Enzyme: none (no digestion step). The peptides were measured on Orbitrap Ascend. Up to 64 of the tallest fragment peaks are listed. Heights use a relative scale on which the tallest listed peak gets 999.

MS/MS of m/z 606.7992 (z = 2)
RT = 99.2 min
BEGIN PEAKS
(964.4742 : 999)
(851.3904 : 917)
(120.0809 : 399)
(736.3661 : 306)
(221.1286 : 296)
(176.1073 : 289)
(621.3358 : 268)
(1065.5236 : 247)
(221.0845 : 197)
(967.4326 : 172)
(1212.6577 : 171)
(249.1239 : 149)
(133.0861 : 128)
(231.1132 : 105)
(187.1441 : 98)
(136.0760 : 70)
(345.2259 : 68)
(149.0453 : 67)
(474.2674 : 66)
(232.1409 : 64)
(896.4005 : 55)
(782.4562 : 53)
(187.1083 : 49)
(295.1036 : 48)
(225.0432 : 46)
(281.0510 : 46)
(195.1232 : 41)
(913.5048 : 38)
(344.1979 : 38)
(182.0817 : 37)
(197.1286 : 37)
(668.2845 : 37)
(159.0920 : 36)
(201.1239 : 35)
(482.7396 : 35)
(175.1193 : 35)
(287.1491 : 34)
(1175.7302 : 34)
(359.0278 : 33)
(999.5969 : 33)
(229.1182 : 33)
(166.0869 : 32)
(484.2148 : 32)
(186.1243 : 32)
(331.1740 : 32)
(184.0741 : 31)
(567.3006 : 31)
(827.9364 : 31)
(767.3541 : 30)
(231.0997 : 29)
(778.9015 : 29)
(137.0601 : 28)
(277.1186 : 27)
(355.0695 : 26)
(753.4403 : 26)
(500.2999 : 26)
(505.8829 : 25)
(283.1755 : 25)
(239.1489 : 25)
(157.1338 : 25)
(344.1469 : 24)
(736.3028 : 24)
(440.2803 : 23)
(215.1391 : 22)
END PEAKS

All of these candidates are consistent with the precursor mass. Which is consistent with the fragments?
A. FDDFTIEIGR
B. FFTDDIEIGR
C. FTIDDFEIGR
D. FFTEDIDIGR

Option C.

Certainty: high, 99%
Peak labels: 175.12 y1; 232.14 y2; 345.23 y3; 474.27 y4; 621.34 y5; 736.37 y6; 851.39 y7; 964.47 y8; 482.74 y8(2+); 1065.52 y9; 249.12 b2; 231.11 b2-H2O; 344.20 b3-H2O; 221.13 a2; 187.14 internal TI-CO; 197.13 internal TI-H2O; 201.12 internal ID-CO; 215.14 internal TI; 229.12 internal ID; 277.12 internal FE; 344.15 internal IDD; 120.08 immonium F